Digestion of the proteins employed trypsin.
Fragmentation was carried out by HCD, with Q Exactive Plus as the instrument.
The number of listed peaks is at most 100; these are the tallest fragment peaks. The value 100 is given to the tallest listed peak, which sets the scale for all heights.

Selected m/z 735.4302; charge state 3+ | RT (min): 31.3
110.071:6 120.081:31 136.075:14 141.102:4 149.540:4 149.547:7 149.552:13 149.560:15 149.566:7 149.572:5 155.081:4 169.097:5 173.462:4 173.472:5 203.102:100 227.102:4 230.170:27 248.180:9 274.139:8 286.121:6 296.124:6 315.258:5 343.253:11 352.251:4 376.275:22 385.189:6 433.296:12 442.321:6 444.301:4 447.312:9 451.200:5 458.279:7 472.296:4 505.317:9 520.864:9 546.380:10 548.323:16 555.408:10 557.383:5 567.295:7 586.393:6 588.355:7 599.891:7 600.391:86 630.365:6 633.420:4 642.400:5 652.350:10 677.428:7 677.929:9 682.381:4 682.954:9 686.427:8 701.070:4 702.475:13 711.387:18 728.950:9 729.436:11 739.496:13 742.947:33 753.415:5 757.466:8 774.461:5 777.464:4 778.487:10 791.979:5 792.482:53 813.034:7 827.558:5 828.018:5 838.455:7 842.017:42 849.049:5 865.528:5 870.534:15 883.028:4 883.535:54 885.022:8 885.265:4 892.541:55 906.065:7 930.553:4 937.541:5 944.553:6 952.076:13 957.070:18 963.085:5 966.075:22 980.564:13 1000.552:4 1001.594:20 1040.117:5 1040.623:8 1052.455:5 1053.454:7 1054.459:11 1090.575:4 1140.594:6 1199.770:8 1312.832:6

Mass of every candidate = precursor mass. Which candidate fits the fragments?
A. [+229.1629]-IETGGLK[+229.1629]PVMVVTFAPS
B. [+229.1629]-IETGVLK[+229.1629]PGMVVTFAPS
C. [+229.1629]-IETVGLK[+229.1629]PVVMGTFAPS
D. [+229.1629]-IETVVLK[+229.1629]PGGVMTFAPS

B fits best. Matching b and y ions: 12 for A, 15 for B, 11 for C and 8 for D.

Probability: 99%
Fragment assignments:
immonium F: 120.08
int AP-CO: 141.10
int PG: 155.08
int AP: 169.10
y_2: 203.10
whole tag: 230.17
y_3: 274.14
int PGM: 286.12
a_1: 315.26
b_1: 343.25
int PGMV: 385.19
a_2: 444.30
b_2: 472.30
b_7 2+: 600.39
b_4: 630.37
b_9 2+: 677.43
b_9 2+ 13C: 677.93
b_5: 729.44
b_10 2+: 742.95
b_11 2+: 792.48
b_12 2+: 842.02
b_13-H2O 2+: 883.54
b_13 2+: 892.54
b_14-H2O 2+: 957.07
b_14 2+: 966.08
b_15 2+: 1001.59
b_7: 1199.77